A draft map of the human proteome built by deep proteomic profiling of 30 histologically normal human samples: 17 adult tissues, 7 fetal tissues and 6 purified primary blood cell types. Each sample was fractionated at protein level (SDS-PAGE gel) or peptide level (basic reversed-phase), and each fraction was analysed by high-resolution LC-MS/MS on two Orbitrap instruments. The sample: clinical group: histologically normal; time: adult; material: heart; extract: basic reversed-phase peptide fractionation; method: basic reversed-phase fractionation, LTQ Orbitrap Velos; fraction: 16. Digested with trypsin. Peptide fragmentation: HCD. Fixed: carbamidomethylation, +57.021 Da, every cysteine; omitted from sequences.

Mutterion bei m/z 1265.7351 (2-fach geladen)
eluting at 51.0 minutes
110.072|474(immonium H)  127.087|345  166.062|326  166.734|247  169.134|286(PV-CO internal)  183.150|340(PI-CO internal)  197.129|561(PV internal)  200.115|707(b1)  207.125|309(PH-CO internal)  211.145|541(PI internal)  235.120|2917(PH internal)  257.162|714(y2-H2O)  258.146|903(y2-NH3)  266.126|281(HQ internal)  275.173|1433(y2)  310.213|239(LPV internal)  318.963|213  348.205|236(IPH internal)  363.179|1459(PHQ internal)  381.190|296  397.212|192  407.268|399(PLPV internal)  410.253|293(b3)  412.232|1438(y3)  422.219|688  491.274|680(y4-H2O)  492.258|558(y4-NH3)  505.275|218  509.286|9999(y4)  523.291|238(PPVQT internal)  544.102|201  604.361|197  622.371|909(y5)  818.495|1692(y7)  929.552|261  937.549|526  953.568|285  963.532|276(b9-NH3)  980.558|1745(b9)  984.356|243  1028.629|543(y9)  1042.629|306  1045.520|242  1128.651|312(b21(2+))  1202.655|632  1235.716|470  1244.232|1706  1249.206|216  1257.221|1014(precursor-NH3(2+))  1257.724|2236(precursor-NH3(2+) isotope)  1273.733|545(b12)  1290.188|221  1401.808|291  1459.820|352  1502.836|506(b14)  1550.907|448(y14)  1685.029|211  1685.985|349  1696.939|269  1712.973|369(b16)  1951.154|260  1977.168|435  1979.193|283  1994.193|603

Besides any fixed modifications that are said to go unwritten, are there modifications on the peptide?
Yes. What should be reported: carbamylation on the N-terminus.

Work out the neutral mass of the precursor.
A neutral mass of 2529.456 Da follows from (m/z − 1.00728) × 2.

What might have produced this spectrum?
* [+43.0058]-RPIPISTTAPPVQTPLPVIPHQK (0.99)